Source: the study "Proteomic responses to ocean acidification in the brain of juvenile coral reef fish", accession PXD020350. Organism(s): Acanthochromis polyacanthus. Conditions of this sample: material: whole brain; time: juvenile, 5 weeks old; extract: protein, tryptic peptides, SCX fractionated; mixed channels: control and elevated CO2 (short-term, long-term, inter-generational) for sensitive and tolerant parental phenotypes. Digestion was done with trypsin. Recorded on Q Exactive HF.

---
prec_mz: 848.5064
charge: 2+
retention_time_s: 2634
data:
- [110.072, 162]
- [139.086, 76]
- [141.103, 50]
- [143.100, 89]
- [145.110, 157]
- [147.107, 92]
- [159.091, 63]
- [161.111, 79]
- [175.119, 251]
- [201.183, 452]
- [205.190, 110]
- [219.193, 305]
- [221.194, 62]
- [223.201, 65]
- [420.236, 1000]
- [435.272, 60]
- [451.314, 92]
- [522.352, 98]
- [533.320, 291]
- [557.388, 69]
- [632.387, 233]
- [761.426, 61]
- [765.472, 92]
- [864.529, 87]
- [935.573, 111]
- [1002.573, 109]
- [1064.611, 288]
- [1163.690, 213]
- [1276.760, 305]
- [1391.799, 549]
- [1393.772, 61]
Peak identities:
* 110.072 = imm H
* 175.119 = y(1)+
* 420.236 = b(1)+
* 533.320 = b(2)+
* 632.387 = b(3)+
* 761.426 = b(4)+
* 765.472 = y(7)+
* 864.529 = y(8)+
* 935.573 = y(9)+
* 1002.573 = b(7)+
* 1064.611 = y(10)+
* 1163.690 = y(11)+
* 1276.760 = y(12)+
Top hit: (itraq8)-DLVEAVAHILGVR
How sure: high, 99%
Close rivals: -
Modifications: an iTRAQ 8-plex tag on the N-terminus
Elemental formula: C69[13C]7H130N21[15N]O21
Monoisotopic mass: 1694.9986 Da
Precursor mass error: -0.2 ppm
Backbone bonds with an ion: 8 of 12
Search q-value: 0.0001
Measured neutral mass: 1694.998 Da
Residues the ladder does not order: H8-V12